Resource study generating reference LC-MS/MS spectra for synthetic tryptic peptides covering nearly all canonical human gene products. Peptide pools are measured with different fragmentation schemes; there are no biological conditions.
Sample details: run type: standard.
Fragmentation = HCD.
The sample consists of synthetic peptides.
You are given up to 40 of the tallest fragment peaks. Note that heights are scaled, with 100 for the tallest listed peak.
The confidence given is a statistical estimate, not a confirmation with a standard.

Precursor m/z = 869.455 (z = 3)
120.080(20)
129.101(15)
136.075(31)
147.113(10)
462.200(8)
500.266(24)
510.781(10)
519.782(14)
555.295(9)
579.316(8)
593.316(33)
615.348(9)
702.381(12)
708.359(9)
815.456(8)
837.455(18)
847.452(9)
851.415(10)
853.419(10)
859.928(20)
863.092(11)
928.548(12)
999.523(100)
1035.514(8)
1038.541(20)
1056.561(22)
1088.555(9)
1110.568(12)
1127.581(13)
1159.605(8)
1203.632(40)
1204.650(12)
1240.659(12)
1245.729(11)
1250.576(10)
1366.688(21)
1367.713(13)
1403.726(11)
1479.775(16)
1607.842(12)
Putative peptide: RLEELLNSTFYLQPADVYGHLK
Match confidence: 0.90
Formula: C120H184N30O35 | Calculated mass: 2605.3540 Da | Matched intensity: 66% | Precursor neutral mass: 2605.343 Da | Stretches of unproven order: R1-T9, P14-L21
Marked peaks:
120.080(20) = immonium F
129.101(15) = y(1)-18
136.075(31) = immonium Y
147.113(10) = y(1)
462.200(8) = ?
500.266(24) = y(9)^2+
510.781(10) = ?
519.782(14) = b(9)-18^2+
555.295(9) = y(10)-18^2+
579.316(8) = ?
593.316(33) = b(10)-18^2+
615.348(9) = ?
702.381(12) = ?
708.359(9) = ?
815.456(8) = ?
837.455(18) = ?
847.452(9) = ?
851.415(10) = ?
853.419(10) = ?
859.928(20) = ?
863.092(11) = ?
928.548(12) = ?
999.523(100) = y(9)
1035.514(8) = ?
1038.541(20) = b(9)-18
1056.561(22) = b(9)
1088.555(9) = ?
1110.568(12) = y(10)-17
1127.581(13) = y(10)
1159.605(8) = ?
1203.632(40) = b(10)
1204.650(12) = ?
1240.659(12) = y(11)
1245.729(11) = ?
1250.576(10) = ?
1366.688(21) = b(11)
1367.713(13) = ?
1403.726(11) = y(12)
1479.775(16) = b(12)
1607.842(12) = b(13)